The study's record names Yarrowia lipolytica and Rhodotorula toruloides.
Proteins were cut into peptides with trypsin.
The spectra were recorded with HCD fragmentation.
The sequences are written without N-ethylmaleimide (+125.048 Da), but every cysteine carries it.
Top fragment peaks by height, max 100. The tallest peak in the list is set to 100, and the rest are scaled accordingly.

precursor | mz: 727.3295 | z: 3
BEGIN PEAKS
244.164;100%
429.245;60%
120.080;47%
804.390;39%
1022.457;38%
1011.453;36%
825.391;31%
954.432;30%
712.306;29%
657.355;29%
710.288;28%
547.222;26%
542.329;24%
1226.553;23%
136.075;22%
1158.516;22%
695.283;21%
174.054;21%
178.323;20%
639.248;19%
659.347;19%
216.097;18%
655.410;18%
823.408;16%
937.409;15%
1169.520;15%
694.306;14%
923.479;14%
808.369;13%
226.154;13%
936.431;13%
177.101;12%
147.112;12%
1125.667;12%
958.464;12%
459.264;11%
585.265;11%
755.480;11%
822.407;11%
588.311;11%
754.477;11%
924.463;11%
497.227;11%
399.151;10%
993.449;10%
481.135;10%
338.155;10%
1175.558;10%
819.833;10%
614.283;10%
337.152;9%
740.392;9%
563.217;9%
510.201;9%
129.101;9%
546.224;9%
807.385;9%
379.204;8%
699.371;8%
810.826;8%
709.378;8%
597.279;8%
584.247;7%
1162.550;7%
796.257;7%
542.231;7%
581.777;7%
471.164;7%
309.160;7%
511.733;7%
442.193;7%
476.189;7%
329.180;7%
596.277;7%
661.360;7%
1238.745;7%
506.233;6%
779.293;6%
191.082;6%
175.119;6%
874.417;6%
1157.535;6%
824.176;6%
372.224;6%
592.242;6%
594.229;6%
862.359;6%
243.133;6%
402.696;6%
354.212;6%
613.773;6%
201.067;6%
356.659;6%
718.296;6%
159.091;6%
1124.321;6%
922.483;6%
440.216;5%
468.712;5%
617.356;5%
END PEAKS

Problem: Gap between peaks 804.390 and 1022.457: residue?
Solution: The two peaks differ by 218.067; this matches tryptophan (W) with dioxidation, residue mass 218.069.

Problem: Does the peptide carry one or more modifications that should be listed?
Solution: Yes. To be listed: dioxidation on W11 and oxidation on M12.

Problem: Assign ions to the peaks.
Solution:
y1 +K: 147.112
y2 +P: 244.164
y3 +Q: 372.224
y4 +G: 429.245
y5 +I: 542.329
y6 +D: 657.355
y6²⁺: 329.180
y7 +M(+15.99): 804.390
y7²⁺: 402.696
y8 +W(+31.99): 1022.457
y8²⁺: 511.733
y9 +F: 1169.520
y9²⁺: 585.265
y10 +G: 1226.553
y10²⁺: 613.773
b3 +QLH: 379.204
b5 +SM: 597.279
b6 +D: 712.306
b6²⁺: 356.659
b7 +L: 825.391
b8 +E: 954.432
b9 +G: 1011.453
b9²⁺: 506.233
b10 +F: 1158.516
b13²⁺ +W(+31.99)M(+15.99)D: 819.833
y1-H2O: 129.101
y2-H2O: 226.154
y3-H2O: 354.212
y7-CH4SO: 740.392
y8-CH4SO: 958.464
y10-CH4SO: 1162.550
y10-CH4SO²⁺: 581.777
b6-NH3: 695.283
b7-H2O: 807.385
b7-NH3: 808.369
b8-H2O: 936.431
b8-NH3: 937.409
b8-H2O²⁺: 468.712
b9-H2O: 993.449
b9-H2O²⁺: 497.227
b13-H2O²⁺: 810.826
int(LE): 243.133
int(HSMD): 471.164
int(W(+31.99)M(+15.99)D): 481.135
F immonium: 120.080
W immonium: 159.091

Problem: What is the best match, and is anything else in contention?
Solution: QLHSMDLEGFW(+31.99)M(+15.99)DIGQPK [very likely, 90%]

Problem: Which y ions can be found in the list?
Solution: y1, y2, y3, y4, y5, y6, y7, y8, y9 and y10.

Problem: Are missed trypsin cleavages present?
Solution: Zero.

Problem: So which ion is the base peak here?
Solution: Peak m/z 244.164 -> y2: the last 2 residues (PK), charge 1+.

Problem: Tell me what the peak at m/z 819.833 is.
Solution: The ion at m/z 819.833 is b13²⁺, corresponding to the first 13 residues (QLHSMDLEGFWMD), charge 2+.